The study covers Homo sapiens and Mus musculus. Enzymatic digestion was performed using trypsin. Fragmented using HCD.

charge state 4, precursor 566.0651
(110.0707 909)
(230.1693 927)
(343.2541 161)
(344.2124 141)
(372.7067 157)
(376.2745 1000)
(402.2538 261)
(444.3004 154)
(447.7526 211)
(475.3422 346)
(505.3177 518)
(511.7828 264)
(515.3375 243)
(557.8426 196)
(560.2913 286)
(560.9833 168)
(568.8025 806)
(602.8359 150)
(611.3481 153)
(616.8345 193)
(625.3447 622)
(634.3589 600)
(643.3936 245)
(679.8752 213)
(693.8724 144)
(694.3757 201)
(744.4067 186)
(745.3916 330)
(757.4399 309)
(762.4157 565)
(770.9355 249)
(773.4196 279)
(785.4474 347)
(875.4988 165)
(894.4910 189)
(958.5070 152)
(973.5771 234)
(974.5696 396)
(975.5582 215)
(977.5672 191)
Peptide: [TMT6plex]-LTAQNHQNLHIQEEK[TMT6plex]
Confidence: firm, 99%
Modified residues: a TMT 6/10/11-plex tag on the N-terminus and a TMT 6/10/11-plex tag on K15
Error: -0.7 ppm
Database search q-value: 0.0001
Taxon: Mus musculus
Observed mass: 2260.231 Da
Ion assignments: 376.2745 = y1, 230.1693 = tag ion, 110.0707 = imm(H), 568.8025 = b8++, 625.3447 = b9++, 634.3589 = y3, 762.4157 = y4, 505.3177 = y2, 745.3916 = y4-NH3, 757.4399 = b5, 560.2913 = b8-NH3++, 511.7828 = b7++, 643.3936 = b4, 515.3375 = b3, 447.7526 = b6++, 694.3757 = b10++ M+1, 616.8345 = b9-NH3++, 894.4910 = b6, 744.4067 = y4-H2O, 875.4988 = y5, 343.2541 = b1, 372.7067 = y4-H2O++, 444.3004 = b2, 611.3481 = y8-H2O++, 693.8724 = b10++